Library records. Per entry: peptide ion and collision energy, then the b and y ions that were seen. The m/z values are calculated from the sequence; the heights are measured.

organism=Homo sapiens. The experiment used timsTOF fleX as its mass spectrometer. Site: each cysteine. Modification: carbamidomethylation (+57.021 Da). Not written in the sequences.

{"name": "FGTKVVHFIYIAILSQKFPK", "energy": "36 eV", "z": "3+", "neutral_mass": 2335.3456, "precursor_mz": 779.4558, "msms": [[458.76,100,"b8²⁺"],[784.47,85,"y13²⁺"],[853.00,79,"y14²⁺"],[391.23,57,"y3"],[916.50,57,"b8"],[533.31,54,"b5"],[653.37,53,"b11²⁺"],[688.89,53,"b12²⁺"],[801.97,53,"b14²⁺"],[596.83,51,"b10²⁺"],[1031.62,51,"y9"],[519.33,49,"y4"],[515.30,48,"b9²⁺"],[847.50,46,"y7"],[244.17,43,"y2"],[745.43,42,"b13²⁺"],[973.57,41,"b17²⁺"],[769.44,39,"b7"],[434.24,37,"b4"],[647.39,36,"y5"],[952.06,36,"y16²⁺"],[845.49,33,"b15²⁺"],[734.42,33,"y6"],[960.59,32,"y8"],[1047.10,31,"b18²⁺"],[516.32,21,"y9²⁺"],[1489.86,21,"b13"],[632.38,17,"b6"],[902.53,13,"y15²⁺"]]}

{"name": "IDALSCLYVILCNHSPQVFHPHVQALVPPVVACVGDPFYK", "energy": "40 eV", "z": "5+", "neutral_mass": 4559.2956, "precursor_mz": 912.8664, "msms": [[528.74,100,"y9²⁺"],[724.87,80,"y13²⁺"],[578.28,56,"y10²⁺"],[493.23,53,"y8²⁺"],[676.34,52,"y12²⁺"],[726.35,50,"y6"],[1301.64,50,"b22²⁺"],[310.18,49,"y2"],[413.21,49,"y7²⁺"],[1352.71,46,"y24²⁺"],[300.16,46,"b3"],[825.41,46,"y7"],[880.43,44,"b15²⁺"],[1056.48,42,"y9"],[773.39,40,"b7"],[985.44,38,"y8"],[1351.17,38,"b23²⁺"],[669.32,37,"y5"],[1448.72,36,"y13"],[1155.55,35,"y10"],[554.30,30,"y4"],[1450.72,29,"b25²⁺"],[1165.61,29,"y21²⁺"],[936.45,26,"b8"],[1351.67,17,"y12"],[930.49,16,"y17²⁺"],[500.27,13,"b5"],[660.30,13,"b6"]]}

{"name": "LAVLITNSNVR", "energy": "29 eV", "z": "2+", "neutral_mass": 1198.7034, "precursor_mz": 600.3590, "msms": [[916.52,100,"y8"],[690.35,75,"y6"],[510.36,56,"b5"],[274.19,48,"y2"],[803.44,44,"y7"],[1015.59,38,"y9"],[475.26,30,"y4"],[388.23,29,"y3"],[611.41,29,"b6"],[589.31,27,"y5"],[284.20,25,"b3"],[725.46,20,"b7"],[397.28,19,"b4"]]}

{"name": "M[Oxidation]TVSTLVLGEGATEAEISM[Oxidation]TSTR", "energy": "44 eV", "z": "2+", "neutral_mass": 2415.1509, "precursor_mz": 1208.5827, "msms": [[698.31,100,"y6"],[811.40,95,"y7"],[940.44,71,"y8"],[1498.67,68,"y14"],[748.39,66,"b7"],[249.09,59,"b2"],[1011.48,55,"y9"],[611.28,54,"y5"],[464.25,49,"y4"],[1175.60,39,"b12"],[861.48,38,"b8"],[1047.54,28,"b10"],[1241.57,23,"y11"],[1276.65,23,"b13"],[649.32,11,"b6"]]}